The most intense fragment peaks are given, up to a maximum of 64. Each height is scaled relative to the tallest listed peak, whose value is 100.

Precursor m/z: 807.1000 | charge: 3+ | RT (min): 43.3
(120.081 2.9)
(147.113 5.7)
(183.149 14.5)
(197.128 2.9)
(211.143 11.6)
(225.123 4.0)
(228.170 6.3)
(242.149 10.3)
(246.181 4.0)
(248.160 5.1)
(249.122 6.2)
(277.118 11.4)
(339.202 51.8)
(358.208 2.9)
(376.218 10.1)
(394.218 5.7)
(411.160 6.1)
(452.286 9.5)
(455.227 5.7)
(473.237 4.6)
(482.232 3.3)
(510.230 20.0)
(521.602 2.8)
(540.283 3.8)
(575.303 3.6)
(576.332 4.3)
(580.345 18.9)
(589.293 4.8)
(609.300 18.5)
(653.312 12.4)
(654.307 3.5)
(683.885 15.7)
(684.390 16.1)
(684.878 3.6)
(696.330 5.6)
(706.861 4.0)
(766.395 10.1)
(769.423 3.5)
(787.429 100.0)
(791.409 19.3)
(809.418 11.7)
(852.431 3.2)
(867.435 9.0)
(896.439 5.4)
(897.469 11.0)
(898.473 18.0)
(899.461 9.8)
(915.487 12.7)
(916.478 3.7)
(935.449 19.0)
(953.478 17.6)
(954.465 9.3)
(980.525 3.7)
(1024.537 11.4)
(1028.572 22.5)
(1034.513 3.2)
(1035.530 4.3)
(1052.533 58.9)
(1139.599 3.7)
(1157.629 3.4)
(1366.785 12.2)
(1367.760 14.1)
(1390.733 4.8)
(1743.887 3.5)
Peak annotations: y1 147.113, PL-CO internal 183.149, VP internal 197.128, PL internal 211.143, LQ internal 242.149, y2 248.160, PLQ internal 339.202, y3-H2O 358.208, y3 376.218, y7++ 394.218, b4 411.160, PLQL internal 452.286, a5 482.232, b5 510.230, b12++ 575.303, y5 576.332, PLQLQ internal 580.345, b6 609.300, y12++ 683.885, y12++ isotope 684.390, b7 696.330, y7-H2O 769.423, y7 787.429, b8-H2O 791.409, b8 809.418, b9 896.439, y8-H2O 897.469, y8-NH3 898.473, y8 915.487, b10-H2O 935.449, b10 953.478, a11 1024.537, y9 1028.572, b11-H2O 1034.513, b11 1052.533, y10-NH3 1139.599, y22-NH3++ 1157.629, b14 1390.733
Matches:
1. SADHVVSISGVPLQLQPNSIQTK with an M+1 precursor [fair]
2. SADHVVSISGVPLQ[+0.9840]LQPNSIQTK [speculative]
Protein's organism: Homo sapiens
Measured neutral mass: 2418.278 Da (M+1 peak)

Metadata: The sample comes from Homo sapiens. Fragmentation type: HCD.